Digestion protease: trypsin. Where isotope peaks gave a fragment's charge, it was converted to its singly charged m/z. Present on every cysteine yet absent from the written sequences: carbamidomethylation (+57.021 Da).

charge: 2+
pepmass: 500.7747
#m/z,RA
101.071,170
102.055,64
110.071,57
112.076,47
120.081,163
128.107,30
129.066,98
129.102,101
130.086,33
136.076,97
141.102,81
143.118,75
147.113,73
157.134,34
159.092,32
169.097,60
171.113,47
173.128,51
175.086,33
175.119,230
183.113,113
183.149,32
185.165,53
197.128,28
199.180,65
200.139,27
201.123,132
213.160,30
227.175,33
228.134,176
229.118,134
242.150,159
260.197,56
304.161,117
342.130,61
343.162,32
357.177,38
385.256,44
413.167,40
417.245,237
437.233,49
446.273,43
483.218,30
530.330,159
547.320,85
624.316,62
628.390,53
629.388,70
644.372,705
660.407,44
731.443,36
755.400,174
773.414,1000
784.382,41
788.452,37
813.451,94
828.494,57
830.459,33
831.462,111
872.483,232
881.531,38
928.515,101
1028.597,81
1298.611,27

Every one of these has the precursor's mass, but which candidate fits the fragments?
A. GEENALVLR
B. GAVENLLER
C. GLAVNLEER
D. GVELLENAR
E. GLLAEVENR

GAVENLLER, listed as B. b and y ions with a match: 1 for A, 10 for B, 4 for C, 2 for D and 2 for E.

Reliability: near certain, 99%
Explained peaks: 101.071 a2; 102.055 E immonium; 129.066 b2; 143.118 internal AV-CO; 171.113 internal AV; 175.119 y1; 199.180 internal LL-CO; 200.139 a3; 201.123 internal VE-CO; 227.175 internal LL; 228.134 b3; 229.118 internal VE; 304.161 y2; 343.162 internal VEN; 357.177 b4; 417.245 y3; 530.330 y4; 644.372 y5; 755.400 y6-H2O; 773.414 y6; 872.483 y7